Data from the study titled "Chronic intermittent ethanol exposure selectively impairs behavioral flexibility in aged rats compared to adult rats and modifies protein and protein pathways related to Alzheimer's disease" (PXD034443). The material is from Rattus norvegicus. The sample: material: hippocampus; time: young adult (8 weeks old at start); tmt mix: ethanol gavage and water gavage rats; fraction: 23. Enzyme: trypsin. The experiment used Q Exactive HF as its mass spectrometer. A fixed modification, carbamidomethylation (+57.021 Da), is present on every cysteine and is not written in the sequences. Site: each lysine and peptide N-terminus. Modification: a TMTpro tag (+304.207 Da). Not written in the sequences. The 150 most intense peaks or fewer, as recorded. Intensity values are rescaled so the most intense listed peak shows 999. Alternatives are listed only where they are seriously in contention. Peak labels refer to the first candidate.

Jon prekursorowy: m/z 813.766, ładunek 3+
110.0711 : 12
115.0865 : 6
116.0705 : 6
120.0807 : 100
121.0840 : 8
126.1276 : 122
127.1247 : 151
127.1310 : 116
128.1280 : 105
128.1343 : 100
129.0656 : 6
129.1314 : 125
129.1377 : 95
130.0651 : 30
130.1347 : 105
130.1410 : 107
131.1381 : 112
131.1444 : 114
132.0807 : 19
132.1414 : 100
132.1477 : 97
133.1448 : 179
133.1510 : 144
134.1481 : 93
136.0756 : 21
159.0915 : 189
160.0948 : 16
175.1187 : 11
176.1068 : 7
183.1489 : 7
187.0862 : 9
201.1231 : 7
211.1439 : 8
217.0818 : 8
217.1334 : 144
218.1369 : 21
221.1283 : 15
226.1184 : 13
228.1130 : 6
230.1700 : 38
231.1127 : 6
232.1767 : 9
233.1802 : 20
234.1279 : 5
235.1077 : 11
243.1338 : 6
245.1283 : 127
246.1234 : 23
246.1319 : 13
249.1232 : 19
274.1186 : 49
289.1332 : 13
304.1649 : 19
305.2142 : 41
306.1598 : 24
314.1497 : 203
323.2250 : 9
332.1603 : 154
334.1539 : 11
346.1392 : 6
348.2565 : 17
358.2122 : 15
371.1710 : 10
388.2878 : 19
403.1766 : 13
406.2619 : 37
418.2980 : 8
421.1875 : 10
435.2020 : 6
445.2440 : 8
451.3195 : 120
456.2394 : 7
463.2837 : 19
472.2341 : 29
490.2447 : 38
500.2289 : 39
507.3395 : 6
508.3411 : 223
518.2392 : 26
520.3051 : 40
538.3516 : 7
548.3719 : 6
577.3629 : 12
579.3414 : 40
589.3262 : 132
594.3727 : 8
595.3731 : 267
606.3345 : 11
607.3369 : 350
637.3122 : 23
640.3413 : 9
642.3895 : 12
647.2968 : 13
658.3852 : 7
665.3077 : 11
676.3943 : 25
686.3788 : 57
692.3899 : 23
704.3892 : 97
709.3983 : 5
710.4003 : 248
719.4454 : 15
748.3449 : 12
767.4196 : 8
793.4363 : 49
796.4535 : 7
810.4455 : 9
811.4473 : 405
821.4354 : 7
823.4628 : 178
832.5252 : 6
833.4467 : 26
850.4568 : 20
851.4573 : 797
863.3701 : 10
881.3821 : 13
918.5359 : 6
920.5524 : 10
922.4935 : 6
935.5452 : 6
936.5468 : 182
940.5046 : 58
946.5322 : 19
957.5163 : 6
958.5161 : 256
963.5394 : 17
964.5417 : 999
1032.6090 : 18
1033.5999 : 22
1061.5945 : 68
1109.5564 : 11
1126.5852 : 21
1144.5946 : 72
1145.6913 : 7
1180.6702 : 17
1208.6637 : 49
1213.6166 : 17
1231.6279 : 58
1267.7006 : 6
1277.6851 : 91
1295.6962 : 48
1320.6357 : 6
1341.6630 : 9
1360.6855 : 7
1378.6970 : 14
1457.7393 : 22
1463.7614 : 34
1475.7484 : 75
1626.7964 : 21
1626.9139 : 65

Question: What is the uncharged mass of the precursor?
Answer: With 1.00728 as the proton mass, (m/z − 1.00728) × 3 = 2438.276 Da.

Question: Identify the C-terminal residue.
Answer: K = lysine.

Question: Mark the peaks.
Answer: imm. F = 120.0807, imm. F isotope = 121.0840, tag reporter = 126.1276, tag reporter = 127.1247, tag reporter = 127.1310, tag reporter = 128.1280, tag reporter = 128.1343, tag reporter = 129.1314, tag reporter = 129.1377, tag reporter = 130.1347, tag reporter = 130.1410, tag reporter = 131.1381, tag reporter = 131.1444, tag reporter = 132.1414, tag reporter = 132.1477, tag reporter = 133.1448, tag reporter = 133.1510, tag reporter = 134.1481, imm. W = 159.0915, imm. W isotope = 160.0948, int(LP-CO) = 183.1489, int(LP) = 211.1439, int(TD) = 217.0818, int(PF-CO) = 217.1334, int(PF-CO) isotope = 218.1369, int(FT-CO) = 221.1283, int(FT-H2O) = 231.1127, int(FS) = 235.1077, int(PF) = 245.1283, int(SW-CO) = 246.1234, int(PF) isotope = 246.1319, int(FT) = 249.1232, int(SW) = 274.1186, whole tag = 305.2142, int(WF-CO) = 306.1598, int(SPF-H2O) = 314.1497, int(SPF) = 332.1603, int(WF) = 334.1539, int(PFL) = 358.2122, int(FSW-H2O) = 403.1766, b1 = 406.2619, int(FSW) = 421.1875, int(WFT) = 435.2020, int(SPFL) = 445.2440, y1 = 451.3195, b2 = 463.2837, y2 = 508.3411, int(PFSW) = 518.2392, b3 = 520.3051, y3-H2O = 577.3629, a4 = 579.3414, b4-H2O = 589.3262, y3 = 595.3731, b4 = 607.3369, int(PFSWF) = 665.3077, a5 = 676.3943, b5-H2O = 686.3788, y4-H2O = 692.3899, b5 = 704.3892, y4 = 710.4003, y5-H2O = 793.4363, y5 = 811.4473, a6 = 823.4628, b6-H2O = 833.4467, b6 = 851.4573, a7 = 936.5468, y6-H2O = 940.5046, b7-H2O = 946.5322, y6 = 958.5161, b7 = 964.5417, a8 = 1033.5999, b8 = 1061.5945, y7-H2O = 1126.5852, y7 = 1144.5946, a9 = 1180.6702, b9 = 1208.6637, y8-H2O = 1213.6166, y8 = 1231.6279, a10 = 1267.7006, b10-H2O = 1277.6851, b10 = 1295.6962, y9-H2O = 1360.6855, y9 = 1378.6970, y10-H2O = 1457.7393, b11-H2O = 1463.7614, y10 = 1475.7484

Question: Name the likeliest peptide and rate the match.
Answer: TGGSPFLPFSWFTDSGK
Estimated probability: 0.99

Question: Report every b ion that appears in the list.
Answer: b1, b2, b3, b4, b5, b6, b7, b8, b9 and b10.